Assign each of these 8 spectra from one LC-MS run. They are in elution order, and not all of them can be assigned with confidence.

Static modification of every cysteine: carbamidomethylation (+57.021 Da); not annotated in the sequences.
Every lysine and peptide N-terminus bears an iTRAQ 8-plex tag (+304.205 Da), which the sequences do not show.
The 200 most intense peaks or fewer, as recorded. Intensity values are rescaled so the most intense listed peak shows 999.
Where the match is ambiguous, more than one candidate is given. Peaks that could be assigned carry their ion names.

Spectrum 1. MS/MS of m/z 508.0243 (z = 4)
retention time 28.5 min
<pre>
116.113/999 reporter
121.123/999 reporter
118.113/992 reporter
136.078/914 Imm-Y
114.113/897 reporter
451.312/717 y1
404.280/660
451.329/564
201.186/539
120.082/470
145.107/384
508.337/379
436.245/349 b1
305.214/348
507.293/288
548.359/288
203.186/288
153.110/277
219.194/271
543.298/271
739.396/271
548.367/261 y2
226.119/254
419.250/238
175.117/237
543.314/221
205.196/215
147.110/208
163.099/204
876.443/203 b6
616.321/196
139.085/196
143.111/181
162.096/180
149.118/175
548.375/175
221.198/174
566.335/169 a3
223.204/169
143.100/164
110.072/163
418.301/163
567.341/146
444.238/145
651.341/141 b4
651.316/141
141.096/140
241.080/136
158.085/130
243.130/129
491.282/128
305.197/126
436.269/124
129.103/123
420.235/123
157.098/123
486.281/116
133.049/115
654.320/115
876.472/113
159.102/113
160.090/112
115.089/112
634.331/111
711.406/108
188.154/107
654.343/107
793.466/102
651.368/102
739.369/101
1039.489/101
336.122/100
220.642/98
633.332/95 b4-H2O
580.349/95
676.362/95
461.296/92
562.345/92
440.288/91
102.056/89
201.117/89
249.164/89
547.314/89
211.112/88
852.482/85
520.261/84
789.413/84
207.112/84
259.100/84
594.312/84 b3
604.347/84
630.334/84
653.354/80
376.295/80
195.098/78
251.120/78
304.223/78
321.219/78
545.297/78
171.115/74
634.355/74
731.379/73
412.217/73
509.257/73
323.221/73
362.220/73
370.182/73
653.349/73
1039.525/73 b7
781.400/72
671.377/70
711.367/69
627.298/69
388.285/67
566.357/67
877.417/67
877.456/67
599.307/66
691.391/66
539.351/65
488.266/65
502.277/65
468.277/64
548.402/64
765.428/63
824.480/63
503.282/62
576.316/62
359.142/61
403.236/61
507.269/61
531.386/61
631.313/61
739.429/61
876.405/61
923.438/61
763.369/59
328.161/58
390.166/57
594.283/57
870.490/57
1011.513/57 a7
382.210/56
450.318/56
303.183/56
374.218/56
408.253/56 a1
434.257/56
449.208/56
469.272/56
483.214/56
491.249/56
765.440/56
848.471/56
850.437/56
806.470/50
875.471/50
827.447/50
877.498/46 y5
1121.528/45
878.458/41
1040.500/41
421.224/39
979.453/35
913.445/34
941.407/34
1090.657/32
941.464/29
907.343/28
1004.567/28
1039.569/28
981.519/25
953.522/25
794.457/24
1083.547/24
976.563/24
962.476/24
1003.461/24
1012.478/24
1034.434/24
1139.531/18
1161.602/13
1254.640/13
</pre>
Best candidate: MASGPQYLEEAPK
Match confidence: 85%
Observed mass: 2028.068 Da

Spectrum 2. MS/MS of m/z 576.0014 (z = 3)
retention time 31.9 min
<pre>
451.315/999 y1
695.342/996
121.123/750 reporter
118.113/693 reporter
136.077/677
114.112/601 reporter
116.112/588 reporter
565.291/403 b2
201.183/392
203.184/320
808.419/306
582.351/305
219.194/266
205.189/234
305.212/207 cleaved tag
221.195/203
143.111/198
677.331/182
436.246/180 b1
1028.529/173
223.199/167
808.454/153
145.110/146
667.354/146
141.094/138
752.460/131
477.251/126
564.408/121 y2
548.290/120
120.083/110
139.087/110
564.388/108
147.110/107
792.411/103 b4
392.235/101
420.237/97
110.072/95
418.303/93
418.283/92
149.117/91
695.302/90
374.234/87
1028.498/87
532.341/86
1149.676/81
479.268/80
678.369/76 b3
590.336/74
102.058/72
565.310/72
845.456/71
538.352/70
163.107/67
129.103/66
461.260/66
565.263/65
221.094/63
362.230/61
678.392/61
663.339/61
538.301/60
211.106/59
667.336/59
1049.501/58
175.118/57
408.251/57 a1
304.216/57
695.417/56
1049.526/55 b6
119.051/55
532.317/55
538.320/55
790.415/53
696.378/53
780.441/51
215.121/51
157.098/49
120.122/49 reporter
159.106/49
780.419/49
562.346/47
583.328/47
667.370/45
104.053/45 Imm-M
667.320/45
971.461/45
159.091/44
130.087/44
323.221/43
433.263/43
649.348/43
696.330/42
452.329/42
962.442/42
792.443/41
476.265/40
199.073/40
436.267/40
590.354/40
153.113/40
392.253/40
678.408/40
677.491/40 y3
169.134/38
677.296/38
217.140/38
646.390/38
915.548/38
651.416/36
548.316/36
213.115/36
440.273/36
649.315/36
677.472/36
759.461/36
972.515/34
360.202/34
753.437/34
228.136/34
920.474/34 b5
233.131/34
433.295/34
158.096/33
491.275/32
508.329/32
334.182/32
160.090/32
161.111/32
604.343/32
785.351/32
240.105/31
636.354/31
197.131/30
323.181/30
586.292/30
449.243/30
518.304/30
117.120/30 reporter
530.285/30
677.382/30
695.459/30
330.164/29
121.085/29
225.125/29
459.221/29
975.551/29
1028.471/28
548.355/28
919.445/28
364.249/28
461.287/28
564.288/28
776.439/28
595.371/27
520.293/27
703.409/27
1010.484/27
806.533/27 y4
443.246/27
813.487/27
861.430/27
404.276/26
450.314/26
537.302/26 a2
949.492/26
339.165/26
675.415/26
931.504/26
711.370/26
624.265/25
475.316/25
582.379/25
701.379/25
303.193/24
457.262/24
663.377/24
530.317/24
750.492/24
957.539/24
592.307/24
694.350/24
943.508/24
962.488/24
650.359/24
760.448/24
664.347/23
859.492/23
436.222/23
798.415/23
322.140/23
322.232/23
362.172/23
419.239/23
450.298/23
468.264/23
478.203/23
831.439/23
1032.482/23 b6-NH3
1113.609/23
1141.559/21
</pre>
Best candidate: MELNQELIK
Match confidence: 85%
Taxon: Felis catus
Observed mass: 1724.982 Da

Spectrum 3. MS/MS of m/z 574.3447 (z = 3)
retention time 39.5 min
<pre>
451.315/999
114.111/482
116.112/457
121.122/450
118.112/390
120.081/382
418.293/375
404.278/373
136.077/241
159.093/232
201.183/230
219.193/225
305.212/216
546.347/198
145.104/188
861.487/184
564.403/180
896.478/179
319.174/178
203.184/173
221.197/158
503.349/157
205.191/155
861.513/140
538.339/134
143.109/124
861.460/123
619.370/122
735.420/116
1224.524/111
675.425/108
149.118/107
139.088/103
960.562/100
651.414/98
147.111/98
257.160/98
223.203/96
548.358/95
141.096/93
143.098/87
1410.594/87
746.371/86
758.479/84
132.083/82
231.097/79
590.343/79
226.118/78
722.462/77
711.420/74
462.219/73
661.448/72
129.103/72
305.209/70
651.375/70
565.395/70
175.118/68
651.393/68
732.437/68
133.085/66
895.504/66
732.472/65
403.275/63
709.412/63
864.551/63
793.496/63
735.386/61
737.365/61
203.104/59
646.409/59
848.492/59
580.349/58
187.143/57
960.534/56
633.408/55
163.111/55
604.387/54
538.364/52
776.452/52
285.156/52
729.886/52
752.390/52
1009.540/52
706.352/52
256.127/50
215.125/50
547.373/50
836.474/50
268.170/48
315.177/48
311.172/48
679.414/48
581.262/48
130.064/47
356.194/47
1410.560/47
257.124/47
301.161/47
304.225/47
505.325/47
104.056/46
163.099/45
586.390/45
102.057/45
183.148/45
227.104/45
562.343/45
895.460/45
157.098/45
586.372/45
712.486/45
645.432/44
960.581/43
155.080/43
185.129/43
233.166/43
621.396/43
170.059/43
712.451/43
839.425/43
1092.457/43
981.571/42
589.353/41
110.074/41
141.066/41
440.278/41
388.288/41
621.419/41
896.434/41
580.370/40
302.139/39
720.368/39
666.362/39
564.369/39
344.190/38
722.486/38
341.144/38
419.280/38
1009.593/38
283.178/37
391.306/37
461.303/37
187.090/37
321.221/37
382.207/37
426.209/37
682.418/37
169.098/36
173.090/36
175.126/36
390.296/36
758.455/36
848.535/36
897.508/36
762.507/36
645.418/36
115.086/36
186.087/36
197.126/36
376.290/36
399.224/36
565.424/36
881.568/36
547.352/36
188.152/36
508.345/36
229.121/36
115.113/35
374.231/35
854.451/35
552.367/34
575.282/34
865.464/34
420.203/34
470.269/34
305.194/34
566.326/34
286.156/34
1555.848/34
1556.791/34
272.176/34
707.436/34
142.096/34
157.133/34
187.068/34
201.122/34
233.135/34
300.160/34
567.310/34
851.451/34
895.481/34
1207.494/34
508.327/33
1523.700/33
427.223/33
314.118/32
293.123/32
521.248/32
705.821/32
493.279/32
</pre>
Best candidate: not identified
Observed mass: 1720.012 Da

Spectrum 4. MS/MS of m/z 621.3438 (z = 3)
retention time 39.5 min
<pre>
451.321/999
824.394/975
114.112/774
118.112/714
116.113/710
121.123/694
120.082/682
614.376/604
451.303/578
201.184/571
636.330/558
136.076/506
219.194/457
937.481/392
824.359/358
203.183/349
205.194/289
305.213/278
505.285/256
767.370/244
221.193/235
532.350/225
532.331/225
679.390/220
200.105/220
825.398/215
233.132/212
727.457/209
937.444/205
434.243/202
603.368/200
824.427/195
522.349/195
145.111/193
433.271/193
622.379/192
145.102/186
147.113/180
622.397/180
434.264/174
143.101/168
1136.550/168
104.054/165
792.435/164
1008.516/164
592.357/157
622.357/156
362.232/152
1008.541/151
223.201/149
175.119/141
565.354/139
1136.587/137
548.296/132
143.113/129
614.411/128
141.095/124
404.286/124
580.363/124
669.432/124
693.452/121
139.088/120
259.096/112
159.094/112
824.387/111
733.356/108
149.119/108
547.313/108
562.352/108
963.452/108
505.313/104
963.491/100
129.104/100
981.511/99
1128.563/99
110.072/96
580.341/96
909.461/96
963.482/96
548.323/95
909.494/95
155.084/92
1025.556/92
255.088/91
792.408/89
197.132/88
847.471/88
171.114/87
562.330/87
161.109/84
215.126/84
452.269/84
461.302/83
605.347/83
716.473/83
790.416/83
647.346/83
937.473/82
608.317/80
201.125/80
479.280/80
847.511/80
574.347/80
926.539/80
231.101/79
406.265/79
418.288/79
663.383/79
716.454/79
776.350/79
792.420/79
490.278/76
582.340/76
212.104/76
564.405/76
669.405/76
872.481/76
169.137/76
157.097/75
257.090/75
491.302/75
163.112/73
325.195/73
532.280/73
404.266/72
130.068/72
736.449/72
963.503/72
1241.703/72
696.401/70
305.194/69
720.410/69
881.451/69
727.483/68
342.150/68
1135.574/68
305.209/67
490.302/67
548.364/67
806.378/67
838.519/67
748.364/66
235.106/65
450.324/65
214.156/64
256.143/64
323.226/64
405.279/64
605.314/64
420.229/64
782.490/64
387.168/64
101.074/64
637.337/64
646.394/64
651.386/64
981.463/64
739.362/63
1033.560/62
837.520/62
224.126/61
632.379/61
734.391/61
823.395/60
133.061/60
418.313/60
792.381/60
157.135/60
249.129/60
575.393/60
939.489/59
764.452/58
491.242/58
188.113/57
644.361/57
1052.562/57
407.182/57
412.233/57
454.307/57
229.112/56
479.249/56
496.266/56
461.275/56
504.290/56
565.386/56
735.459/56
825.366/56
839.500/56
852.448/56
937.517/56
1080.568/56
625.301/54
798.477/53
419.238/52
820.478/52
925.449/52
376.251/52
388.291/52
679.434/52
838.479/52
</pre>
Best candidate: unidentified
Observed mass: 1861.010 Da

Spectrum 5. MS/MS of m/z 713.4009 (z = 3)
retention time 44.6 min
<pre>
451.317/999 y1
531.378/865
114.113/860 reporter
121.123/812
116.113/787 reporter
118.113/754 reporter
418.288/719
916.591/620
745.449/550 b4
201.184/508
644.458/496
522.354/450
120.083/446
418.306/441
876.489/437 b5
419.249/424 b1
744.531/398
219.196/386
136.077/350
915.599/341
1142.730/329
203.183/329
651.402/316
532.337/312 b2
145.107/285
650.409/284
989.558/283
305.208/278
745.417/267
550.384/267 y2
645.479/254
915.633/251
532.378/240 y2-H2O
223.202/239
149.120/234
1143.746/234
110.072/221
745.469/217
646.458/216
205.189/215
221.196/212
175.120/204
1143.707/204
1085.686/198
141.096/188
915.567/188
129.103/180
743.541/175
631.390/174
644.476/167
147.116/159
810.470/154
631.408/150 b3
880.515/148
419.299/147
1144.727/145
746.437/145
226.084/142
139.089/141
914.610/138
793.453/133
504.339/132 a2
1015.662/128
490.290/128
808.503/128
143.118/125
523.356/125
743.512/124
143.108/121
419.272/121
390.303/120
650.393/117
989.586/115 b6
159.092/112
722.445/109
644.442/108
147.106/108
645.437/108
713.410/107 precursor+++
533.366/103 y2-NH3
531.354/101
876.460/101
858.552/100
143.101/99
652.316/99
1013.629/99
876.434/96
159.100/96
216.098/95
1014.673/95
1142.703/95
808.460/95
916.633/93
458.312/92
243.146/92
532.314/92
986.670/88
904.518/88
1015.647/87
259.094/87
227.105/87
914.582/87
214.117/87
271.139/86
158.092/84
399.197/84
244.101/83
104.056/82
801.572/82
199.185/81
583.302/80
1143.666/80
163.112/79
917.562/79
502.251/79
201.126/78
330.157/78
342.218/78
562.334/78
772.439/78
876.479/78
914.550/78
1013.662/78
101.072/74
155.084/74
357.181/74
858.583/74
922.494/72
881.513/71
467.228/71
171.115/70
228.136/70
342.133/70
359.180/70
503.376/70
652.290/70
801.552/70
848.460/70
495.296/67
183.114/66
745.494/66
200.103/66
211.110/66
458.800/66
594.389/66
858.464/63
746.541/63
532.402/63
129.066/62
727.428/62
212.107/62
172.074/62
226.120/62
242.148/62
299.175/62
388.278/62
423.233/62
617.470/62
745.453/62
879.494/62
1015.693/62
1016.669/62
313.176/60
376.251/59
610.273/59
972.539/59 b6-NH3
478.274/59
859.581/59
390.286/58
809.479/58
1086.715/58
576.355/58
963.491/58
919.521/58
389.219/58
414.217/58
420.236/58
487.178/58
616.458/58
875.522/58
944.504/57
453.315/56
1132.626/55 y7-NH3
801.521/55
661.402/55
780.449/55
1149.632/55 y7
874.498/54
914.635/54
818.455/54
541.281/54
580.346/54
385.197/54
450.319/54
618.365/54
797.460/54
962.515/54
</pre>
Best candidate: NIVNMLINENEVK
Match confidence: 80%
Observed mass: 2137.181 Da

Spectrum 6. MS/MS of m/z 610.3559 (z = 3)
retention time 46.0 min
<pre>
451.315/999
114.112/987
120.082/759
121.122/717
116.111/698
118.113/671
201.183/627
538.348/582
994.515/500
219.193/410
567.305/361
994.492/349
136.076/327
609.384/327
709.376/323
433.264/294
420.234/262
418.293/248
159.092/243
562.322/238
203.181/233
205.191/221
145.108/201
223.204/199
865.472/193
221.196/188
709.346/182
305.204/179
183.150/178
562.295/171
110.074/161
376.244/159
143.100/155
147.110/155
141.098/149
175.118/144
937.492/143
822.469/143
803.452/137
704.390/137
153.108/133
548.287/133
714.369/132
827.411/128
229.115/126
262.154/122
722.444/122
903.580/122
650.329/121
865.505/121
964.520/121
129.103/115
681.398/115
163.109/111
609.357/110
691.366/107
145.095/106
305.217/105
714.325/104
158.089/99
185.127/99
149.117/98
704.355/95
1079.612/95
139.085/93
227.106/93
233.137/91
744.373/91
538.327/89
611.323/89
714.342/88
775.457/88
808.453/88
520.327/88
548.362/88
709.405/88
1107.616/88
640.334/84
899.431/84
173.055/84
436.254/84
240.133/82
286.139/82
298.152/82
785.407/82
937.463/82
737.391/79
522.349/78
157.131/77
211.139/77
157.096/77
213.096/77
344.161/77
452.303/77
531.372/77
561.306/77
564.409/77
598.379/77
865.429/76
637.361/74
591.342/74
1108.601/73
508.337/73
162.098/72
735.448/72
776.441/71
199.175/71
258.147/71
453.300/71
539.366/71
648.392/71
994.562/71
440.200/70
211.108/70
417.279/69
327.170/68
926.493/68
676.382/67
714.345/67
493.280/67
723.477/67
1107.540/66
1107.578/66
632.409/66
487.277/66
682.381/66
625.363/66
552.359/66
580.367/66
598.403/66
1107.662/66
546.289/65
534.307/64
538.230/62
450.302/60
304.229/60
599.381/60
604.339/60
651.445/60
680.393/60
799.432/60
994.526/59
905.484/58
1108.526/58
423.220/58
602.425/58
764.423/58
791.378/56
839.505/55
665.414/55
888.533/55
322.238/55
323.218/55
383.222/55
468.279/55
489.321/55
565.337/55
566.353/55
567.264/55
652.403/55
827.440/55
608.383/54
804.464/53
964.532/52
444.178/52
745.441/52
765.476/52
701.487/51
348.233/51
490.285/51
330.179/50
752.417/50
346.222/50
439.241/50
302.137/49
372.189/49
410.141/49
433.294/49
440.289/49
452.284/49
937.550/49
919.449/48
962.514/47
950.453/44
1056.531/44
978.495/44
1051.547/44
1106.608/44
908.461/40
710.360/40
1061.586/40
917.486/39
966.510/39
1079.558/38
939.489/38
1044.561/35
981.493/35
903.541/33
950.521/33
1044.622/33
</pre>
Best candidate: no peptide assigned
Observed mass: 1828.046 Da

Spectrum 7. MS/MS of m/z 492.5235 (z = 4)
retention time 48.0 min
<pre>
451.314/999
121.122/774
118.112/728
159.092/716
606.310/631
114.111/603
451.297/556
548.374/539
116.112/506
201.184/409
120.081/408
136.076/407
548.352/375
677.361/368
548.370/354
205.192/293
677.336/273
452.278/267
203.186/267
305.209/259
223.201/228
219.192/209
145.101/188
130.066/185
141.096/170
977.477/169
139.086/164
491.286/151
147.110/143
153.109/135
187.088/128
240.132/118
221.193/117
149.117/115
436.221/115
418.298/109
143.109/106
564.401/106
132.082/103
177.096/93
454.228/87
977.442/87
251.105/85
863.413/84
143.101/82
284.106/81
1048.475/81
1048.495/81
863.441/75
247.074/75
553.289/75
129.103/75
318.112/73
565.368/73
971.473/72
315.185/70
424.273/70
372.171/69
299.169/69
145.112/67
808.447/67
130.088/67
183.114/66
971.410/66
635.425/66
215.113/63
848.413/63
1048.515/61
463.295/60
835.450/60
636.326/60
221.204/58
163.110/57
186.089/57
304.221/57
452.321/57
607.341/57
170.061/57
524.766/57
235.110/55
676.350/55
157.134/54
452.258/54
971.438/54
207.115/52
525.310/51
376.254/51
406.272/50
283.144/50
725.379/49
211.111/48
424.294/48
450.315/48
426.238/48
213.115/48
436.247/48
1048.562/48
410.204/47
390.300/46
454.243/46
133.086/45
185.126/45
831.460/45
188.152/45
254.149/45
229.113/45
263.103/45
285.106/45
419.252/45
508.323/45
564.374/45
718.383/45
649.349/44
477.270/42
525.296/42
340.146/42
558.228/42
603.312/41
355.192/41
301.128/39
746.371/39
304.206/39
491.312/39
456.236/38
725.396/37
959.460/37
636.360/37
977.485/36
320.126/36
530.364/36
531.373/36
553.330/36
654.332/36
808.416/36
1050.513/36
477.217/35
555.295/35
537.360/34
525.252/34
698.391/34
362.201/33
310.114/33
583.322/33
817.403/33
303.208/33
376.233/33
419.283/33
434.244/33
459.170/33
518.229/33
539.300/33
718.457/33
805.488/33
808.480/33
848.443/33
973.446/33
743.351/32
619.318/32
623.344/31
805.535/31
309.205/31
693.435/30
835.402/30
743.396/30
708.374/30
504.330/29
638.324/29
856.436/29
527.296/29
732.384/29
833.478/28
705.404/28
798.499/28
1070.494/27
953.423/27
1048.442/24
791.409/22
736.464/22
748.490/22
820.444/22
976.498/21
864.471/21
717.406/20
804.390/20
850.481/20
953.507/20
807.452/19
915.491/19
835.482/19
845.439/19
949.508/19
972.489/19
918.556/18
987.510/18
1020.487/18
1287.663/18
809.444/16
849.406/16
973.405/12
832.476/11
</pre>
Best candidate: unknown
Observed mass: 1966.065 Da

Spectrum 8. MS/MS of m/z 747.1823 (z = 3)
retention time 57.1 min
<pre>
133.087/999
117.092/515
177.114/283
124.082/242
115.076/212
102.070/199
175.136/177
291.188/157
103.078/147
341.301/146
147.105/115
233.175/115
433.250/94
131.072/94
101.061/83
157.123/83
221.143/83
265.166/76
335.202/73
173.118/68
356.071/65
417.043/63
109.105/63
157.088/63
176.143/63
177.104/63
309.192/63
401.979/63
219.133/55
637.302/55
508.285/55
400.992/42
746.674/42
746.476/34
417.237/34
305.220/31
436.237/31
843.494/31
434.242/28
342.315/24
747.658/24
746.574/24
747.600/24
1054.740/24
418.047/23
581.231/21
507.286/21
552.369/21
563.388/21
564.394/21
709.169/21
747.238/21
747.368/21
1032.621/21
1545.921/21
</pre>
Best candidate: unidentified
Observed mass: 2238.525 Da

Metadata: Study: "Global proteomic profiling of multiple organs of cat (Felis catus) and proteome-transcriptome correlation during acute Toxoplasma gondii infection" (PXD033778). The biological source of the sample is Felis catus. Sample conditions: time: 7 days post-infection. The enzyme used for digestion was trypsin. Instrument | TripleTOF 5600.